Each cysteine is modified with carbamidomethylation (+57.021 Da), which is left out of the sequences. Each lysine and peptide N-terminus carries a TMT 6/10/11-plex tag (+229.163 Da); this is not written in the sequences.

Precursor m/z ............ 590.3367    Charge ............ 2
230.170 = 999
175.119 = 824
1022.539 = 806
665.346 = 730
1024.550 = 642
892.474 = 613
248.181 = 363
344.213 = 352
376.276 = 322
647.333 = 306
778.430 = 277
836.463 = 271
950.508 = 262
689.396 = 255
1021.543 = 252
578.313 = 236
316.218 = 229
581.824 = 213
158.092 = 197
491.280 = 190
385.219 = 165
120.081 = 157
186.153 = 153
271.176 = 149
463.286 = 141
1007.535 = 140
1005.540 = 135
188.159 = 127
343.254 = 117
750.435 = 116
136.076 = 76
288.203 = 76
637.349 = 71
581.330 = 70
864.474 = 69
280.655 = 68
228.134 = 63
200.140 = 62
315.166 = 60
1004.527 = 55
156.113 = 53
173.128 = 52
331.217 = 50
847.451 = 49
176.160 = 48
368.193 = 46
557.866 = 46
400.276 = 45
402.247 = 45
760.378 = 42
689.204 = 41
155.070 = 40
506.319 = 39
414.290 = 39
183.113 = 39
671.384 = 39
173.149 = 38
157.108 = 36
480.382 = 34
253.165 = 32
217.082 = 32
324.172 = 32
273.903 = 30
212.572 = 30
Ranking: {"NFSSLNLR": 0.99}
Molecular formula: C49[13C]4H87N14[15N]O15; Monoisotopic mass: 1178.6611 Da; Precursor error: -1.9 ppm; Explained intensity: 62%; Bonds covered: 7 of 7; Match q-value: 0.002; Organism: Homo sapiens; Measured neutral mass: 1178.659 Da; Order taken from the database: none
Peaks accounted for:
- F immonium, 120.081
- y1-H2O, 157.108
- y1-NH3, 158.092
- y1, 175.119
- internal LN-CO, 200.140
- internal LN, 228.134
- whole tag, 230.170
- y2-NH3, 271.176
- y2, 288.203
- internal SLN, 315.166
- a1, 316.218
- b1, 344.213
- y3-NH3, 385.219
- y3, 402.247
- a2, 463.286
- b2, 491.280
- b3, 578.313
- prec-H2O^2, 581.330
- prec-NH3^2, 581.824
- a4, 637.349
- b4-H2O, 647.333
- b4, 665.346
- y6-H2O, 671.384
- y6, 689.396
- a5, 750.435
- b5, 778.430
- y7, 836.463
- a6, 864.474
- b6, 892.474

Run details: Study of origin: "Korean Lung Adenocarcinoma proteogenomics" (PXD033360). Taxonomy: Homo sapiens. Digestion was done with trypsin. Fragmentation: HCD; instrument: Q Exactive.